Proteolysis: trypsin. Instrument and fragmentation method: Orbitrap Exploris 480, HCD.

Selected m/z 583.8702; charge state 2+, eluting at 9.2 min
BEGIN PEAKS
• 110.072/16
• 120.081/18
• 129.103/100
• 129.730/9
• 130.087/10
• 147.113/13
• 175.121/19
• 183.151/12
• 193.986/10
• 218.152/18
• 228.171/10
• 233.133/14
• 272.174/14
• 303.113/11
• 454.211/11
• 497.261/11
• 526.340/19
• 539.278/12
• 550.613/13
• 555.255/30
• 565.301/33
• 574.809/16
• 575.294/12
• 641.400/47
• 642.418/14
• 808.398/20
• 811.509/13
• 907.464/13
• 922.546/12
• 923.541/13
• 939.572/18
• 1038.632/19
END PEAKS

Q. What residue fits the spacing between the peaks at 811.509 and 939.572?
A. A residue mass of 128.059, that of glutamine (Q), matches the observed gap of 128.063.

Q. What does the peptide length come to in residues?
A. Residue count: 11.

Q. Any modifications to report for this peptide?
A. No, nothing to report.

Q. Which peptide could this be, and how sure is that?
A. KVQAVPVQVAK
Probability: 0.99

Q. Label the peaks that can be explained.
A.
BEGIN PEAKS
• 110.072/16 [?]
• 120.081/18 [?]
• 129.103/100 [y1-H2O]
• 129.730/9 [?]
• 130.087/10 [y1-NH3]
• 147.113/13 [y1]
• 175.121/19 [?]
• 183.151/12 [?]
• 193.986/10 [?]
• 218.152/18 [y2]
• 228.171/10 [b2]
• 233.133/14 [?]
• 272.174/14 [?]
• 303.113/11 [?]
• 454.211/11 [?]
• 497.261/11 [?]
• 526.340/19 [b5]
• 539.278/12 [?]
• 550.613/13 [?]
• 555.255/30 [?]
• 565.301/33 [?]
• 574.809/16 [?]
• 575.294/12 [?]
• 641.400/47 [y6]
• 642.418/14 [?]
• 808.398/20 [?]
• 811.509/13 [y8]
• 907.464/13 [?]
• 922.546/12 [y9-NH3]
• 923.541/13 [y9-NH3 isotope]
• 939.572/18 [y9]
• 1038.632/19 [y10]
END PEAKS

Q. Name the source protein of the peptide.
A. RCC1 domain-containing protein, alpha-tubulin suppressor (DEACI_2872, A0A8S0W970), residues 192 to 202.

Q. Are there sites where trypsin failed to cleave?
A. Cleavage did not occur after K1; the total is 1.

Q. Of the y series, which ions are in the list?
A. y1, y2, y6, y8, y9 and y10.

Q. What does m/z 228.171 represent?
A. The ion b2 accounts for m/z 228.171: the first 2 residues (KV), charge 1+.